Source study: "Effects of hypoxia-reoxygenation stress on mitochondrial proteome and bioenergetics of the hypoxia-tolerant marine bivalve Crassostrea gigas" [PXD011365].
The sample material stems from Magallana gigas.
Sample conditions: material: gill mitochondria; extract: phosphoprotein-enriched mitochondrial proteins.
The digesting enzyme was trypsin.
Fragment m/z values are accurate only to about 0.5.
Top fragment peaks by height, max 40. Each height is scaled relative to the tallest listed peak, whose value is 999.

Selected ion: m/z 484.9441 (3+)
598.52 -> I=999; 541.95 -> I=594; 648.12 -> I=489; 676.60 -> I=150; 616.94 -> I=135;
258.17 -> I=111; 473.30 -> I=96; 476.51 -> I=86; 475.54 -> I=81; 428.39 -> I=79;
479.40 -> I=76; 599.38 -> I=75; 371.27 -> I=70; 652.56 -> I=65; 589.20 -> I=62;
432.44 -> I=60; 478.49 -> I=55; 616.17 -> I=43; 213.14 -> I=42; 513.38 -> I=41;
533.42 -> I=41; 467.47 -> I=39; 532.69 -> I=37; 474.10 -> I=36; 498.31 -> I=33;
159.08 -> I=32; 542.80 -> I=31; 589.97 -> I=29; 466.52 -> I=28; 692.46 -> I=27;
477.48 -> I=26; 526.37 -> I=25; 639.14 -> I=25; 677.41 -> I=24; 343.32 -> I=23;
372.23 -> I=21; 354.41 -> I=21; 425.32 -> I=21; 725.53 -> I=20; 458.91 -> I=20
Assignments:
y(4)	498.31
y(6)	725.53
y(9)++	513.38
y(10)++	541.95
y(11)++	598.52
y(12)++	648.12
y(13)++	676.60
b(2)	159.08
b(3)	258.17
b(4)	371.27
b(5)	428.39
b(4) isotope	372.23
Candidate sequences: {"TGVLGATQNIIHTK": "high"}
Calculated mass: 1451.8096 Da
Bond coverage: 7 of 13
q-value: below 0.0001